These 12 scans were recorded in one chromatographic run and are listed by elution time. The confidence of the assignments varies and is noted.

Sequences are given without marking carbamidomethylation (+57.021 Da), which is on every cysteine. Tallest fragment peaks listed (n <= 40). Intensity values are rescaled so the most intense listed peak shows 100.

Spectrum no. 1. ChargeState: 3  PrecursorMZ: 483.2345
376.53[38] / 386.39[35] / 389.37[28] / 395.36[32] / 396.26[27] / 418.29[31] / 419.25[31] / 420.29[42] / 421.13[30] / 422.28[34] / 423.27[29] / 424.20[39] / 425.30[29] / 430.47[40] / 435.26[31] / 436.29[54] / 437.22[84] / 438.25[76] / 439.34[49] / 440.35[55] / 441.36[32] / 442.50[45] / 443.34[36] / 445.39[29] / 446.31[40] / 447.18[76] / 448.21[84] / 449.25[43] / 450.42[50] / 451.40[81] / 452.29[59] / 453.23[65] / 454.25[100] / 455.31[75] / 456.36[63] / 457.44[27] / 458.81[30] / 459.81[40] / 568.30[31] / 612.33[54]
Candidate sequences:
1. SHRNEQQQQHR - 70%
Precursor neutral mass: 1446.682 Da
Matched peaks:
440.35: y3
568.30: y4
612.33: y9^2

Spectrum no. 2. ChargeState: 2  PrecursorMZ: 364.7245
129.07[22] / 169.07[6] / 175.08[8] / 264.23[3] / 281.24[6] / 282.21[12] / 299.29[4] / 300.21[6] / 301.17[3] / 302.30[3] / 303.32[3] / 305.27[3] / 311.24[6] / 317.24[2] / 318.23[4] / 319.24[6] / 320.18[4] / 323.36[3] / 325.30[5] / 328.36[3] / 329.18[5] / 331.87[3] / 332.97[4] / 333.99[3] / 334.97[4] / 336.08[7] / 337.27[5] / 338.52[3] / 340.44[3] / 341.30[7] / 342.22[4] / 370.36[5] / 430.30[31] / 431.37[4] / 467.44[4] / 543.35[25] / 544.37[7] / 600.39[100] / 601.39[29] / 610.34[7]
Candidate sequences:
1. KGLAPSR - 95%
Mods: none
Calculated monoisotopic mass: 727.4341 Da
Precursor error: +0.5 ppm
Cleavages seen: 6 of 6
Precursor neutral mass: 727.434 Da
Matched peaks:
175.08: y1
430.30: y4
543.35: y5
600.39: y6
299.29: b3
370.36: b4
467.44: b5
341.30: y3-H2O
169.07: b2-NH3
281.24: b3-H2O
282.21: b3-NH3
431.37: y4 iso1
544.37: y5 iso1
601.39: y6 iso1

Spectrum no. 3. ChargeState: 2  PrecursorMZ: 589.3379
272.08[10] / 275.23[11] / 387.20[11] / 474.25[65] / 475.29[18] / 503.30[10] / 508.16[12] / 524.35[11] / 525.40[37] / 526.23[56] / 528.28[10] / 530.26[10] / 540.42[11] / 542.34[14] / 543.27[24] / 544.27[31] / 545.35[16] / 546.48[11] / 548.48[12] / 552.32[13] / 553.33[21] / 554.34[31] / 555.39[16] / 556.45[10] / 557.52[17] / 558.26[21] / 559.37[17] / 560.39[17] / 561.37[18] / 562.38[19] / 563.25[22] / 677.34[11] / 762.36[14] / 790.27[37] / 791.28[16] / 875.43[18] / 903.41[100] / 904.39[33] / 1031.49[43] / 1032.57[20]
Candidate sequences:
1. YRNENIIKK - 85%
Mods: none
Calculated monoisotopic mass: 1176.6615 Da
Precursor error: -0.2 ppm
Cleavages seen: 5 of 8
Precursor neutral mass: 1176.661 Da
Matched peaks:
275.23: y2
563.25: b4
677.34: b5
790.27: b6
903.41: b7
1031.49: b8
791.28: b6 iso1
904.39: b7 iso1
1032.57: b8 iso1

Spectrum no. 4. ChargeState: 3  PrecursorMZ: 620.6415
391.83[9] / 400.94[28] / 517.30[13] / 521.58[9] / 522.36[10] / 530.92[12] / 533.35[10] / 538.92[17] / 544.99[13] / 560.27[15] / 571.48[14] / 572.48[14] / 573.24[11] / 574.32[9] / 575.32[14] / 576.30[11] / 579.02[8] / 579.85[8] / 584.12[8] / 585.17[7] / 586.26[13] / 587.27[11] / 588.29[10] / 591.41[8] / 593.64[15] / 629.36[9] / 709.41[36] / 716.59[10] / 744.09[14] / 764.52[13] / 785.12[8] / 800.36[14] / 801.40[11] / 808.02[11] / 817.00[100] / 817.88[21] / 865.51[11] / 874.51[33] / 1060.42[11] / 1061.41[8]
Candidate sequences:
1. GGTSAAADKTAEPVSSGTPR - 60%
Precursor neutral mass: 1858.903 Da
Matched peaks:
517.30: y5
800.36: y8
400.94: y8^2
744.09: y15^2
1060.42: b12
530.92: b12^2
579.02: b13^2
586.26: y6-H2O
1061.41: b12 iso1

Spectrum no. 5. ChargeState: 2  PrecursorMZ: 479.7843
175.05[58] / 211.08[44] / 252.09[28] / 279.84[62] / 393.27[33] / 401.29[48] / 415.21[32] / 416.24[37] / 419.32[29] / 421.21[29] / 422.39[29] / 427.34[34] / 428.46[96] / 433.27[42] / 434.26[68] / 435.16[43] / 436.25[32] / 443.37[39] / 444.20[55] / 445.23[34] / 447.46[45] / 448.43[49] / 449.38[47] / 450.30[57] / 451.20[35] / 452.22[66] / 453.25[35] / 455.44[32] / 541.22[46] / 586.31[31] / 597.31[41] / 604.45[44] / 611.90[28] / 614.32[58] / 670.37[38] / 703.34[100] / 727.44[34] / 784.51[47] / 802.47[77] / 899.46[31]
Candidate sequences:
1. RVVQMIGR - 95%
Mods: none
Calculated monoisotopic mass: 957.5542 Da
Precursor error: -0.2 ppm
Cleavages seen: 6 of 7
Precursor neutral mass: 957.554 Da
Matched peaks:
175.05: y1
604.45: y5
703.34: y6
802.47: y7
614.32: b5
727.44: b6
784.51: b7

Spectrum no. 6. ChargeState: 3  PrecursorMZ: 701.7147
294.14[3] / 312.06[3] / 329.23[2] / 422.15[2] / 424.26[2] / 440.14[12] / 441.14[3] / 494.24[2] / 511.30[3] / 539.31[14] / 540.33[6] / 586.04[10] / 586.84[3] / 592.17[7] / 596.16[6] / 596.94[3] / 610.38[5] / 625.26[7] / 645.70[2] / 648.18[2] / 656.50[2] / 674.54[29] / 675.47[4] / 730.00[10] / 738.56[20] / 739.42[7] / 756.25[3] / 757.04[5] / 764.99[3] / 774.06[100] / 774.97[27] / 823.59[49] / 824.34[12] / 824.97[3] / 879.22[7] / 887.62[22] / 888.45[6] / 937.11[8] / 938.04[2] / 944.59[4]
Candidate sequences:
1. ETVQVAQGVSGTVLDKGSVTK - 99%
Mods: none
Calculated monoisotopic mass: 2102.1219 Da
Precursor error: +0.2 ppm
Cleavages seen: 7 of 20
Precursor neutral mass: 2102.122 Da
Matched peaks:
424.26: y8^2
674.54: y14^2
738.56: y15^2
774.06: y16^2
823.59: y17^2
887.62: y18^2
937.11: y19^2
756.25: b7
329.23: y3-H2O
312.06: b3-H2O
440.14: b4-H2O
539.31: b5-H2O
610.38: b6-H2O

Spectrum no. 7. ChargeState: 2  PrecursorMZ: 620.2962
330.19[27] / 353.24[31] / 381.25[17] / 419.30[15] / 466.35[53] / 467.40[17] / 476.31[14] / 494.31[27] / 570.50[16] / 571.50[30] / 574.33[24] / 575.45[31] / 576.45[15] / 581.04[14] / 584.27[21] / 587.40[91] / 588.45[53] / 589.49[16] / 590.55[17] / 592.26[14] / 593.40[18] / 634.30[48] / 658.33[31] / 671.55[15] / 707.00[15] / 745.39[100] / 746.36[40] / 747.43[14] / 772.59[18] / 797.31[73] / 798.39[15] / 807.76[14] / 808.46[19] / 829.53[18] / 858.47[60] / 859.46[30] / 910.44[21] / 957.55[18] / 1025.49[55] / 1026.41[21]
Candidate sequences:
1. TLDLYDTQDR - 90%
Mods: none
Calculated monoisotopic mass: 1238.5779 Da
Precursor error: -0.0 ppm
Cleavages seen: 4 of 9
Precursor neutral mass: 1238.578 Da
Matched peaks:
634.30: y5
797.31: y6
910.44: y7
1025.49: y8
330.19: b3
798.39: y6 iso1
1026.41: y8 iso1

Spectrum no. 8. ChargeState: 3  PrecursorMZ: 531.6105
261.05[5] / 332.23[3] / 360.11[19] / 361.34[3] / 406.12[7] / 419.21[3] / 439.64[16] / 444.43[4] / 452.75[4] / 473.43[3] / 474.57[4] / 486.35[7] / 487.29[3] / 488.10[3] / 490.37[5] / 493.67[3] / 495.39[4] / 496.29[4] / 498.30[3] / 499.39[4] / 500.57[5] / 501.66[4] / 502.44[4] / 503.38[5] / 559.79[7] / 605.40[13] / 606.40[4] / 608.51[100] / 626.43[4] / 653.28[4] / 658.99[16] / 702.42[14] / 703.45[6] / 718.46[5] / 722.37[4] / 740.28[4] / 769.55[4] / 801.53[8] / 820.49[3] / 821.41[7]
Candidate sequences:
1. EFTPDVSVIDASGKK - 99%
Mods: none
Calculated monoisotopic mass: 1591.8094 Da
Precursor error: +0.2 ppm
Cleavages seen: 8 of 14
Precursor neutral mass: 1591.810 Da
Matched peaks:
332.23: y3
419.21: y4
490.37: y5
605.40: y6
718.46: y7
502.44: y10^2
608.51: y12^2
658.99: y13^2
439.64: y13^3
360.11: y7^2 or b3-H2O
606.40: y6 iso1

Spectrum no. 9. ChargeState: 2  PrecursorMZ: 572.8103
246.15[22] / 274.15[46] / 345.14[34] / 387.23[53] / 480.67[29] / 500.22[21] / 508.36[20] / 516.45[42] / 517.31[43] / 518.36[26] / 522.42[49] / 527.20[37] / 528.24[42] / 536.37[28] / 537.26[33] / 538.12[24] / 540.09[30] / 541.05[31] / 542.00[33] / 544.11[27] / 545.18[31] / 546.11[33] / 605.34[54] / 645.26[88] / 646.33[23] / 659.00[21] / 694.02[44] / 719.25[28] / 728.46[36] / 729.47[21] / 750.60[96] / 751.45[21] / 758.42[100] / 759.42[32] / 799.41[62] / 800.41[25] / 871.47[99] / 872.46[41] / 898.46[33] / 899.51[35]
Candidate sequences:
1. LCLLQDVQR - 90%
Mods: only the fixed ones
Calculated monoisotopic mass: 1143.6070 Da
Precursor error: -0.9 ppm
Cleavages seen: 5 of 8
Precursor neutral mass: 1143.606 Da
Matched peaks:
517.31: y4
645.26: y5
758.42: y6
871.47: y7
516.45: y8^2
274.15: b2
387.23: b3
246.15: a2
500.22: b4 or y4-NH3
646.33: y5 iso1
759.42: y6 iso1
872.46: y7 iso1

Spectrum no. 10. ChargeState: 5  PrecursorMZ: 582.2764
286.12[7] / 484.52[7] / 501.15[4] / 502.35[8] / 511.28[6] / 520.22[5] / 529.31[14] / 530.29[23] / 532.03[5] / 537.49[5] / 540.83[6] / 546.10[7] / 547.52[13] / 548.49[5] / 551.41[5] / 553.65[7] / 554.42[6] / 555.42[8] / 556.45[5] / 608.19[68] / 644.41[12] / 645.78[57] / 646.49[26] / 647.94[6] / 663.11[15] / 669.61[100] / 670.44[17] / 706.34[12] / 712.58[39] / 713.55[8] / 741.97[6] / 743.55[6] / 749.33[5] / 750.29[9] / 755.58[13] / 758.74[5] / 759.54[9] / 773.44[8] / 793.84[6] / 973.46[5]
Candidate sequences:
1. CVVGLDEEALYQHVTCVHDQEHLR - 90%
Mods: only the fixed ones
Calculated monoisotopic mass: 2906.3440 Da
Precursor error: +0.6 ppm
Cleavages seen: 7 of 23
Precursor neutral mass: 2906.346 Da
Matched peaks:
647.94: y10^2
608.19: y14^3
645.78: y15^3
669.61: y16^3
712.58: y17^3
529.31: b5
644.41: b6
773.44: b7
973.46: b9
755.58: y18^3 or b7-H2O

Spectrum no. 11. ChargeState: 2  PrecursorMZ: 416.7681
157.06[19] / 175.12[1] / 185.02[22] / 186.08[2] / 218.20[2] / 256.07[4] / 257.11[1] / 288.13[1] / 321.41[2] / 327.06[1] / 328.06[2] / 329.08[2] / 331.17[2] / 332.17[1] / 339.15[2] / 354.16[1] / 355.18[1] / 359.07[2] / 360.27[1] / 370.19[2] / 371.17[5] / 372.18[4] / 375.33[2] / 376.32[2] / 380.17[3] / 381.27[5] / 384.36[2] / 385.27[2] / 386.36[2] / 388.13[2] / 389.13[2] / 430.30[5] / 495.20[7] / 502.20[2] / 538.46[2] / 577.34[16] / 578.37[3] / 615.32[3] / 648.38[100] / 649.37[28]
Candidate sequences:
1. ALAFVLAK - 95%
Mods: none
Calculated monoisotopic mass: 831.5218 Da
Precursor error: -0.2 ppm
Cleavages seen: 5 of 7
Precursor neutral mass: 831.522 Da
Matched peaks:
218.20: y2
430.30: y4
577.34: y5
648.38: y6
381.27: y7^2
185.02: b2
256.07: b3
615.32: b6
157.06: a2
578.37: y5 iso1
649.37: y6 iso1

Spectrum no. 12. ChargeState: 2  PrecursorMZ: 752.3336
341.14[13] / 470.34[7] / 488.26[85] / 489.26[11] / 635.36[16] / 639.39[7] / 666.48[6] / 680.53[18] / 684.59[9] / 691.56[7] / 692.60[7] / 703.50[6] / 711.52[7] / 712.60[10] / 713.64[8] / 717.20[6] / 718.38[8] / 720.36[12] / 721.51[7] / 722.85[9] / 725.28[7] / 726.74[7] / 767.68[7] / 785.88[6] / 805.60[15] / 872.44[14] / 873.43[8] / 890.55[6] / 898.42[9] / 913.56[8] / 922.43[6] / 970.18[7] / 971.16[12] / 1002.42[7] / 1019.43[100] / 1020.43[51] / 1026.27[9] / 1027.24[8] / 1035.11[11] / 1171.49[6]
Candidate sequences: not identified
Precursor neutral mass: 1502.653 Da

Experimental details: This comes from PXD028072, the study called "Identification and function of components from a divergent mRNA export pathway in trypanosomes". The sample was prepared from Trypanosoma cruzi Dm28c. Recorded for this sample: strain: Dm28c; treatment: pull-down bait TcSub2. Enzymatic digestion was performed using trypsin. The spectra were recorded on LTQ Orbitrap XL ETD. Fragment m/z values are accurate only to about 0.5.